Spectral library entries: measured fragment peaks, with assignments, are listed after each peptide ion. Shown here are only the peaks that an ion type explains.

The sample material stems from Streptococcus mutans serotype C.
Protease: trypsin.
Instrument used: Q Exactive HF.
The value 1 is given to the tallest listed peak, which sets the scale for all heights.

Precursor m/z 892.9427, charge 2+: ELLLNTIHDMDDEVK
mz:129.102 ab:0.411 (y1-18), mz:130.086 ab:0.288 (y1-17), mz:147.113 ab:0.346 (y1), mz:215.139 ab:0.704 (a2), mz:227.175 ab:0.095 (LL internal),
mz:243.134 ab:1.000 (b2), mz:246.180 ab:0.328 (y2), mz:338.209 ab:0.109 (b3-18), mz:356.218 ab:0.514 (b3), mz:357.216 ab:0.176 (y3-18),
mz:490.251 ab:0.076 (y4), mz:736.315 ab:0.105 (y6), mz:851.339 ab:0.202 (y7), mz:884.424 ab:0.086 (precursor-17^2), mz:988.398 ab:0.667 (y8),
mz:1101.485 ab:0.253 (y9), mz:1202.532 ab:0.108 (y10), mz:1316.579 ab:0.393 (y11), mz:1429.650 ab:0.214 (y12), mz:1539.679 ab:0.112 (b13)
Confidence: 99%

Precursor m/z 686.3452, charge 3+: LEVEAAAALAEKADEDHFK
mz:201.123 ab:0.179 (EV-28 internal), mz:214.118 ab:0.184 (AAA internal), mz:215.139 ab:0.956 (a2), mz:229.119 ab:0.275 (EV internal), mz:243.134 ab:1.000 (b2),
mz:294.181 ab:0.135 (y2), mz:300.155 ab:0.189 (VEA internal), mz:343.160 ab:0.120 (EAAA internal), mz:431.240 ab:0.224 (y3), mz:675.309 ab:0.182 (y5),
mz:722.854 ab:0.108 (y13^2), mz:723.360 ab:0.125 (y13^2 13C), mz:793.888 ab:0.248 (y15^2), mz:861.371 ab:0.254 (y7), mz:907.944 ab:0.186 (y17^2),
mz:989.464 ab:0.236 (y8), mz:1118.510 ab:0.215 (y9), mz:1189.551 ab:0.528 (y10), mz:1302.629 ab:0.222 (y11), mz:1373.675 ab:0.217 (y12),
mz:1444.686 ab:0.142 (y13)
Confidence: 99%

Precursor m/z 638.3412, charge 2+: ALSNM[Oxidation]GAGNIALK
mz:129.102 ab:0.951 (y1-18), mz:130.086 ab:0.189 (y1-17), mz:147.113 ab:0.540 (y1), mz:157.133 ab:0.898 (a2), mz:185.128 ab:0.464 (b2),
mz:202.082 ab:0.114 (SN internal), mz:260.196 ab:0.128 (y2), mz:331.234 ab:0.333 (y3), mz:615.380 ab:0.425 (y6), mz:686.412 ab:0.143 (y7),
mz:743.443 ab:1.000 (y8), mz:826.471 ab:0.154 (y9-64), mz:1027.549 ab:0.188 (y11-64), mz:1091.541 ab:0.192 (y11)
Confidence: 99%

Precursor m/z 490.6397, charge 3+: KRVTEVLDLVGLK
mz:102.055 ab:0.088 (immonium E), mz:129.102 ab:0.266 (y1-18), mz:130.086 ab:0.198 (y1-17), mz:147.112 ab:0.322 (y1), mz:183.112 ab:0.092 (VT-18 internal),
mz:201.123 ab:0.181 (VT internal), mz:229.118 ab:0.211 (EV internal), mz:260.196 ab:0.135 (y2), mz:270.181 ab:0.103 (LVG internal), mz:299.173 ab:0.098 (b5-17^2),
mz:307.685 ab:0.115 (b5^2), mz:317.218 ab:0.618 (y3), mz:328.187 ab:0.089 (VLD internal), mz:342.202 ab:0.087 (EVL internal), mz:357.217 ab:0.170 (b6^2),
mz:385.208 ab:0.221 (DLVG internal), mz:416.286 ab:0.459 (y4), mz:471.273 ab:0.085 (b8^2), mz:529.370 ab:0.381 (y5), mz:586.368 ab:0.135 (a5),
mz:597.337 ab:0.290 (b5-17), mz:614.361 ab:0.838 (b5), mz:644.397 ab:1.000 (y6), mz:685.433 ab:0.259 (a6), mz:696.407 ab:0.153 (b6-17),
mz:713.428 ab:0.560 (b6), mz:757.481 ab:0.605 (y7), mz:856.542 ab:0.092 (y8), mz:941.544 ab:0.161 (b8)
Confidence: 99%